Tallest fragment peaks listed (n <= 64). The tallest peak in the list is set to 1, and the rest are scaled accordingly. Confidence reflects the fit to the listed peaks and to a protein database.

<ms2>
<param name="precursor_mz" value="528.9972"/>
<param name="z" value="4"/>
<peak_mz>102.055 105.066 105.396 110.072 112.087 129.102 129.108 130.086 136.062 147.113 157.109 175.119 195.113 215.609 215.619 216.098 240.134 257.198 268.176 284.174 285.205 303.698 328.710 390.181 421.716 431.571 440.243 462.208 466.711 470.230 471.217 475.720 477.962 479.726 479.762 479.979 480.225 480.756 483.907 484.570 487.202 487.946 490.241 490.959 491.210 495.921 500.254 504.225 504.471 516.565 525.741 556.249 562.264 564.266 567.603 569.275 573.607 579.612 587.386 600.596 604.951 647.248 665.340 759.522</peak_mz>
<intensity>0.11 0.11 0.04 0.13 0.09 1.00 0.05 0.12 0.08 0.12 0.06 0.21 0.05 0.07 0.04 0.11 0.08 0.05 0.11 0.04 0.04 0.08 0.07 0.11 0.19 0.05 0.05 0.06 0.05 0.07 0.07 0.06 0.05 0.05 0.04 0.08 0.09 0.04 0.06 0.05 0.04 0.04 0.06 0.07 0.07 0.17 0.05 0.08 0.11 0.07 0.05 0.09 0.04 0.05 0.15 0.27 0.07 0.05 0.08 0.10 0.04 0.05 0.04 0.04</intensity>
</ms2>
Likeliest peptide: none found
Observed mass: 2111.960 Da

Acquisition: The sample derives from Homo sapiens. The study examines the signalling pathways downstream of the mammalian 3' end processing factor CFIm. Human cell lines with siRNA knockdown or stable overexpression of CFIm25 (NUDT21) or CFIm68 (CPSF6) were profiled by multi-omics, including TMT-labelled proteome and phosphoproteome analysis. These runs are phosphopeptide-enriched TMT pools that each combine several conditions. Recorded for this sample: material: cultured cells (cell line). Instrument = Q Exactive HF.